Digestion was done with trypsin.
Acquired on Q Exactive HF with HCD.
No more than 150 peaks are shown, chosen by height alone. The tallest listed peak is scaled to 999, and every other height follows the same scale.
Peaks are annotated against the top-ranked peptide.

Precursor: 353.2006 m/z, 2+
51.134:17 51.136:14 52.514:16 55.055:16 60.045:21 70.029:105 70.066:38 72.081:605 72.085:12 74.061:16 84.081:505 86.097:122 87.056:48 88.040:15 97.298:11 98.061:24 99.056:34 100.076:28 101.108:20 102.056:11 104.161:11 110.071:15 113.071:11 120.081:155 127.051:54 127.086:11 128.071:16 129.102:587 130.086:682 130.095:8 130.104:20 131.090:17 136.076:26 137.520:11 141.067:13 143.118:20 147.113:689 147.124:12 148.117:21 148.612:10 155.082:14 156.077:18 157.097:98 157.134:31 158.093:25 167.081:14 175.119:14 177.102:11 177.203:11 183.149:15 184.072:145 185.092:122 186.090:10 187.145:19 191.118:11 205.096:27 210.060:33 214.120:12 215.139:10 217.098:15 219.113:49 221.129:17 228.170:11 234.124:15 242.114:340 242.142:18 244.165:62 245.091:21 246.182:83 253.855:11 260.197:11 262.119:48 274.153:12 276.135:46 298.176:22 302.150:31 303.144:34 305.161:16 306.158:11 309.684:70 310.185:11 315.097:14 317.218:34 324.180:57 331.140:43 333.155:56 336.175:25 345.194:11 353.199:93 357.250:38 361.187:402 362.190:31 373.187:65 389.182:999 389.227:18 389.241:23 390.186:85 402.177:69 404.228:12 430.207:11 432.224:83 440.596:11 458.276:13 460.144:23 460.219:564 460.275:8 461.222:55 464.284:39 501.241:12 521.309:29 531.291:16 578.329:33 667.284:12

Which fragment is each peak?
y1 +K = 147.11, y2 +I = 260.20, y3 +G = 317.22, y4 +F = 464.28, y5 +G = 521.31, y6^2+ +P = 309.68, b2 +SP = 185.09, b3 +G = 242.11, b4 +F = 389.18, y1-H2O = 129.10, y1-NH3 = 130.09, b2-H2O = 167.08, a1 = 60.05, a2 = 157.10, a3 = 214.12, a4 = 361.19, p^2+ = 353.20, int. PG-CO = 127.09, int. PG = 155.08, int. GF-CO = 177.10, int. GF = 205.10, int. GFG = 262.12, int. PGF = 302.15, Imm-P = 70.07, Imm-K-NH3 = 84.08, Imm-L/I = 86.10, Imm-K = 101.11, Imm-F = 120.08, y1-H2O iso1 = 130.10, y1-NH3 iso1 = 131.09, y1 iso1 = 148.12, y6^2+ iso1 = 310.19, a4 iso1 = 362.19, b4 iso1 = 390.19

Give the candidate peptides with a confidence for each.
1. SPGFGIK, probability 0.90

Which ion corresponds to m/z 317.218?
The signal at m/z 317.218 is annotated y3: the last 3 residues (GIK), charge 1+.